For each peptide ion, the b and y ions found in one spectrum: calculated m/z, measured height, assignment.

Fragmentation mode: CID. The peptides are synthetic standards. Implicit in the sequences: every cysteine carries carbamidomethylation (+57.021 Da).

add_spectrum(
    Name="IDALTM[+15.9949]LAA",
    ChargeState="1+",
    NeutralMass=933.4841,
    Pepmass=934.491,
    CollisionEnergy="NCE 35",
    peaks={421.212: (30, "y4"), 522.259: (50, "y5"), 635.343: (30, "y6"), 661.323: (270, "b6"), 706.380: (50, "y7"), 774.407: (509, "b7"), 845.444: (999, "b8")}
)

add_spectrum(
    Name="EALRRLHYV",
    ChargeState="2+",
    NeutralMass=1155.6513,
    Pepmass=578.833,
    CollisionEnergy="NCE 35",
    peaks={281.150: (119, "y2"), 418.208: (119, "y3"), 422.251: (48, "y6++"), 438.762: (333, "b7++"), 470.272: (95, "b4"), 478.793: (71, "y7++"), 514.312: (999, "y8++"), 520.293: (428, "b8++"), 531.293: (71, "y4"), 626.373: (48, "b5"), 687.394: (95, "y5"), 739.457: (24, "b6")}
)

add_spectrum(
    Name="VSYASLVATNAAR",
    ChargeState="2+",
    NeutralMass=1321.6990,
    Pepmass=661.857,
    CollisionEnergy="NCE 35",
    peaks={246.156: (60, "y2"), 317.193: (60, "y3"), 350.171: (30, "b3"), 421.208: (50, "b4"), 431.236: (250, "y4"), 487.275: (20, "y10++"), 508.240: (50, "b5"), 532.284: (490, "y5"), 568.807: (190, "y11++"), 603.321: (999, "y6"), 612.323: (60, "y12++"), 621.324: (230, "b6"), 702.389: (759, "y7"), 720.393: (210, "b7"), 791.430: (160, "b8"), 815.473: (150, "y8"), 892.477: (60, "b9"), 902.505: (200, "y9"), 973.543: (60, "y10"), 1006.520: (40, "b10"), 1077.557: (100, "b11"), 1136.606: (30, "y11"), 1148.595: (80, "b12")}
)

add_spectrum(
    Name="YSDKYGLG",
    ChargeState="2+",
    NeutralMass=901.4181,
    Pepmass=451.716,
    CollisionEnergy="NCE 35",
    peaks={189.123: (30, "y2"), 246.145: (20, "y3"), 251.103: (390, "b2"), 329.148: (20, "b5++"), 366.130: (50, "b3"), 409.208: (70, "y4"), 414.200: (350, "b7++"), 494.225: (40, "b4"), 537.303: (90, "y5"), 652.330: (999, "y6"), 657.288: (30, "b5"), 714.309: (90, "b6"), 739.362: (420, "y7"), 827.393: (60, "b7")}
)

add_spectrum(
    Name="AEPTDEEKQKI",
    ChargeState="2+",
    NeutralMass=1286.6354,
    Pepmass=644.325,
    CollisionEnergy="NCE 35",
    peaks={260.197: (20, "y2"), 514.214: (20, "b5"), 516.350: (30, "y4"), 544.285: (999, "y9++"), 578.778: (60, "b10++"), 772.300: (20, "b7"), 774.436: (30, "y6"), 889.463: (20, "y7"), 1028.453: (30, "b9"), 1087.563: (60, "y9")}
)

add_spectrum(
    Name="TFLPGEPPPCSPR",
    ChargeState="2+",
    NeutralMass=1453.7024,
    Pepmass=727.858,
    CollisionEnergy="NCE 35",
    peaks={249.123: (20, "b2"), 362.207: (40, "b3"), 405.700: (40, "y7++"), 547.258: (999, "y10++"), 603.800: (240, "y11++"), 645.324: (400, "b6"), 713.340: (20, "y6"), 810.393: (649, "y7"), 839.430: (10, "b8"), 939.435: (10, "y8"), 1093.510: (160, "y10"), 1096.513: (10, "b10")}
)

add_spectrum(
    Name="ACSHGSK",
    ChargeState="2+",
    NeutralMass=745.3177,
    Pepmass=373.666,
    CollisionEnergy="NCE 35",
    peaks={147.113: (60, "y1"), 214.616: (250, "y4++"), 228.587: (60, "b4++"), 232.075: (250, "b2"), 234.145: (70, "y2"), 257.097: (20, "b5++"), 258.132: (40, "y5++"), 291.166: (210, "y3"), 300.613: (40, "b6++"), 319.107: (190, "b3"), 338.148: (509, "y6++"), 428.225: (160, "y4"), 456.166: (100, "b4"), 513.187: (40, "b5"), 515.257: (999, "y5"), 600.219: (150, "b6"), 675.288: (60, "y6")}
)

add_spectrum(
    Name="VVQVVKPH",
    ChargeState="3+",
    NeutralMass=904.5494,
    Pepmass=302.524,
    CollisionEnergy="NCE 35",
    peaks={156.077: (13, "y1"), 199.144: (143, "b2"), 240.650: (13, "y4++"), 253.130: (39, "y2"), 290.184: (26, "y5++"), 327.203: (52, "b3"), 354.214: (441, "y6++"), 381.224: (52, "y3"), 403.748: (999, "y7++"), 426.271: (26, "b4"), 480.293: (104, "y4"), 579.361: (104, "y5")}
)

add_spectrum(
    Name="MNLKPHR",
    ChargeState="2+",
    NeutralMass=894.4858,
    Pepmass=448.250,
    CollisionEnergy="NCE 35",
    peaks={175.119: (155, "y1"), 244.138: (17, "b4++"), 246.091: (344, "b2"), 312.178: (121, "y2"), 325.708: (69, "y5++"), 359.175: (258, "b3"), 361.194: (52, "b6++"), 382.730: (190, "y6++"), 409.231: (999, "y3"), 487.270: (52, "b4"), 537.326: (276, "y4"), 650.410: (207, "y5"), 721.381: (190, "b6"), 764.453: (69, "y6")}
)

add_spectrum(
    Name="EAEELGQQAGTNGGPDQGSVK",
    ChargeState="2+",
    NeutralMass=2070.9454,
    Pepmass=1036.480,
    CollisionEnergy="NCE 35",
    peaks={333.213: (50, "y3"), 390.235: (160, "y4"), 459.172: (30, "b4"), 518.293: (330, "y5"), 558.768: (20, "y12++"), 572.256: (130, "b5"), 594.286: (20, "y13++"), 629.278: (20, "b6"), 633.320: (90, "y6"), 658.315: (10, "y14++"), 722.345: (70, "y15++"), 730.373: (609, "y7"), 750.856: (70, "y16++"), 757.336: (190, "b7"), 787.394: (200, "y8"), 807.398: (360, "y17++"), 844.416: (689, "y9"), 871.919: (260, "y18++"), 885.395: (220, "b8"), 936.440: (170, "y19++"), 956.432: (500, "b9"), 958.459: (390, "y10"), 971.959: (20, "y20++"), 1013.453: (100, "b10"), 1059.506: (170, "y11"), 1114.501: (180, "b11"), 1116.528: (999, "y12"), 1187.565: (619, "y13"), 1228.544: (220, "b12"), 1285.566: (90, "b13"), 1315.624: (310, "y14"), 1342.587: (200, "b14"), 1439.640: (30, "b15"), 1443.682: (110, "y15"), 1500.704: (370, "y16"), 1554.667: (170, "b16"), 1613.788: (30, "y17"), 1682.725: (140, "b17"), 1925.847: (30, "b20")}
)

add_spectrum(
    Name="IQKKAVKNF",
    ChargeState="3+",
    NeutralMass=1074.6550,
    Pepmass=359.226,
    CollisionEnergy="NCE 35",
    peaks={166.086: (224, "y1"), 242.150: (268, "b2"), 249.674: (253, "b4++"), 254.150: (30, "y4++"), 280.129: (89, "y2"), 285.192: (119, "b5++"), 289.668: (45, "y5++"), 334.726: (45, "b6++"), 353.716: (999, "y6++"), 370.245: (30, "b3"), 398.774: (209, "b7++"), 408.224: (194, "y3"), 417.763: (462, "y7++"), 455.795: (432, "b8++"), 481.793: (850, "y8++"), 498.340: (75, "b4"), 507.293: (149, "y4"), 578.330: (164, "y5"), 706.425: (45, "y6")}
)

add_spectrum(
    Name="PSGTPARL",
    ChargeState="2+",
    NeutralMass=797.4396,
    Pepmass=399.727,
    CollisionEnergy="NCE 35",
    peaks={132.102: (30, "y1"), 185.092: (310, "b2"), 228.650: (30, "y4++"), 242.114: (50, "b3"), 288.203: (10, "y2"), 307.685: (20, "y6++"), 334.180: (100, "b7++"), 343.161: (699, "b4"), 351.201: (40, "y7++"), 359.240: (20, "y3"), 440.214: (10, "b5"), 456.293: (999, "y4"), 557.341: (80, "y5"), 614.362: (889, "y6"), 667.352: (10, "b7"), 701.394: (559, "y7")}
)